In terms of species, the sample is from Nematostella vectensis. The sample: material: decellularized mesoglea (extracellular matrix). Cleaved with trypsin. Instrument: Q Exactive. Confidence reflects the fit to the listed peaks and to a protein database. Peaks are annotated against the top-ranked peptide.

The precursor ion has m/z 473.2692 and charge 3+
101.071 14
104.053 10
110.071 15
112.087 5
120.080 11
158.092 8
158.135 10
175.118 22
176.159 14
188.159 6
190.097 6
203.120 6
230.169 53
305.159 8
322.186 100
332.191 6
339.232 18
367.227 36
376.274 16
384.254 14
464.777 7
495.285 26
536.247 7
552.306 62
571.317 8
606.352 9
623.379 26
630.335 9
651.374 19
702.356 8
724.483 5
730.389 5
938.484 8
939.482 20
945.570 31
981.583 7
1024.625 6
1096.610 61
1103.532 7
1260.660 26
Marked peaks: {"y1 +R": 175.118, "y2 +F": 322.186, "b1 +(+229.16)-H": 367.227, "b2 +K(+229.16)": 724.483, "b4 +QE": 981.583, "b5 +D": 1096.610, "y1-NH3": 158.092, "y2-NH3": 305.159, "a1": 339.232, "internal K(+229.16)QED": 730.389, "imm(Q)": 101.071, "imm(H)": 110.071, "imm(R-NH3)": 112.087, "imm(F)": 120.080, "tag ion": 230.169}
Best match: (+229.16)-HK(+229.16)QEDFR (confidence 98%)
Modified residues: a TMT 6/10/11-plex tag on the N-terminus and a TMT 6/10/11-plex tag on K2
Share of listed intensity explained: 50%
Backbone bonds with an ion: 5 of 6
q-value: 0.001
Organism: Nematostella vectensis
Residues whose order the peaks leave open: Q3-E4